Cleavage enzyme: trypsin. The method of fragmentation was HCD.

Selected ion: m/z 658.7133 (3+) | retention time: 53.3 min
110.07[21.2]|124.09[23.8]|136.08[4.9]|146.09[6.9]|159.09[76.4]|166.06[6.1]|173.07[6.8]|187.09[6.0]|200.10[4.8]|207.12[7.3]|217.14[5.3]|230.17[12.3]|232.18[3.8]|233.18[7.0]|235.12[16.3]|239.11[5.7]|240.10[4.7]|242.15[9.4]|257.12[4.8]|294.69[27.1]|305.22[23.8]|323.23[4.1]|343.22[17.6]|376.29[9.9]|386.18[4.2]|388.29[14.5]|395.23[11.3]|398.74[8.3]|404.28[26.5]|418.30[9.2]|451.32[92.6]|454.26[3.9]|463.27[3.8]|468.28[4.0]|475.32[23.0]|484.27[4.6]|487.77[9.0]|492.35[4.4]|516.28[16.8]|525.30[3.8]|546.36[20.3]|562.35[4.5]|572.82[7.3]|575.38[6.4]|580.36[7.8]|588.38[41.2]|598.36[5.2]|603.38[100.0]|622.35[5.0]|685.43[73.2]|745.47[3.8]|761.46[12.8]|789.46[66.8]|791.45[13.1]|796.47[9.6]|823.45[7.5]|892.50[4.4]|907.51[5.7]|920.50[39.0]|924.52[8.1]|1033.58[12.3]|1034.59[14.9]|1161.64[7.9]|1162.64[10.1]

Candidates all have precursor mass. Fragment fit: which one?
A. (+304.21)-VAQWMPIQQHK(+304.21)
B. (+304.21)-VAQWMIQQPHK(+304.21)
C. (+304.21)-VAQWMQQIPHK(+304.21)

B fits best.

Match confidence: 99%
Ion assignments: 451.32 [y1]; 588.38 [y2]; 294.69 [y2²⁺]; 685.43 [y3]; 343.22 [y3²⁺]; 404.28 [b1]; 475.32 [b2]; 603.38 [b3]; 789.46 [b4]; 920.50 [b5]; 1033.58 [b6]; 1161.64 [b7]; 796.47 [y4-NH3]; 398.74 [y4-NH3²⁺]; 924.52 [y5-NH3]; 376.29 [a1]; 575.38 [a3]; 761.46 [a4]; 892.50 [a5]; 200.10 [AQ internal]; 207.12 [PH-CO internal]; 235.12 [PH internal]; 242.15 [IQ internal]; 257.12 [QQ internal]; 386.18 [AQW internal]; 110.07 [Imm-H]; 159.09 [Imm-W]; 305.22 [whole tag]; 1034.59 [b6+i]; 1162.64 [b7+i]